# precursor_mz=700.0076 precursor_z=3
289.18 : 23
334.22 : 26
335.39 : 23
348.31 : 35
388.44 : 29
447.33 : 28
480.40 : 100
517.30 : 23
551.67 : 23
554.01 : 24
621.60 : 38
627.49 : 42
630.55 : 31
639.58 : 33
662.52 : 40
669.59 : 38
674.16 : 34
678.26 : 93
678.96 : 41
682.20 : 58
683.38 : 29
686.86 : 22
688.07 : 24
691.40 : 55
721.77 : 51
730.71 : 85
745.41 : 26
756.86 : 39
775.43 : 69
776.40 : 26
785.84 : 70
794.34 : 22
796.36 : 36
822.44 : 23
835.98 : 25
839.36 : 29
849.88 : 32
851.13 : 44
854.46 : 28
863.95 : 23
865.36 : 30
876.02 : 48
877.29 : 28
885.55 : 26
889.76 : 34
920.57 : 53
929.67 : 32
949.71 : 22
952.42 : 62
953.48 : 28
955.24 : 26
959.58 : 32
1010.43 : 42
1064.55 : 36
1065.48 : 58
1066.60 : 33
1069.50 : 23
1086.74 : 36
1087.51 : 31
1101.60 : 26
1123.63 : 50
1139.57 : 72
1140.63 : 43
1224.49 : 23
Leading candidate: SLFYGASINDAPSPFMPQR [near certain, 99%]
PTMs: none
Molecular formula: C95H140N24O28S
Calculated mass: 2096.9990 Da
Precursor error: +1.0 ppm
Explained intensity: 30%
Bond coverage: 10 of 18
Fragment annotation:
289.18 : 23 "unassigned"
334.22 : 26 "unassigned"
335.39 : 23 "unassigned"
348.31 : 35 "b3"
388.44 : 29 "y6++"
447.33 : 28 "unassigned"
480.40 : 100 "unassigned"
517.30 : 23 "unassigned"
551.67 : 23 "unassigned"
554.01 : 24 "unassigned"
621.60 : 38 "unassigned"
627.49 : 42 "unassigned"
630.55 : 31 "y11++"
639.58 : 33 "unassigned"
662.52 : 40 "b13++"
669.59 : 38 "unassigned"
674.16 : 34 "unassigned"
678.26 : 93 "y5"
678.96 : 41 "unassigned"
682.20 : 58 "unassigned"
683.38 : 29 "unassigned"
686.86 : 22 "y12++"
688.07 : 24 "unassigned"
691.40 : 55 "unassigned"
721.77 : 51 "unassigned"
730.71 : 85 "y13++"
745.41 : 26 "unassigned"
756.86 : 39 "unassigned"
775.43 : 69 "y6"
776.40 : 26 "y6 isotope"
785.84 : 70 "unassigned"
794.34 : 22 "y15++"
796.36 : 36 "unassigned"
822.44 : 23 "unassigned"
835.98 : 25 "unassigned"
839.36 : 29 "b8"
849.88 : 32 "b16++"
851.13 : 44 "unassigned"
854.46 : 28 "unassigned"
863.95 : 23 "unassigned"
865.36 : 30 "unassigned"
876.02 : 48 "y16++"
877.29 : 28 "unassigned"
885.55 : 26 "unassigned"
889.76 : 34 "unassigned"
920.57 : 53 "unassigned"
929.67 : 32 "unassigned"
949.71 : 22 "y17++"
952.42 : 62 "unassigned"
953.48 : 28 "unassigned"
955.24 : 26 "unassigned"
959.58 : 32 "y8"
1010.43 : 42 "unassigned"
1064.55 : 36 "unassigned"
1065.48 : 58 "unassigned"
1066.60 : 33 "unassigned"
1069.50 : 23 "unassigned"
1086.74 : 36 "unassigned"
1087.51 : 31 "unassigned"
1101.60 : 26 "unassigned"
1123.63 : 50 "unassigned"
1139.57 : 72 "b11"
1140.63 : 43 "b11 isotope"
1224.49 : 23 "unassigned"

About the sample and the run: Species in the dataset: Bathymodiolus thermophilus and Bathymodiolus azoricus. Sample details: material: gill tissue. The protease used was trypsin. Expect fragment mass errors of up to 0.5 m/z.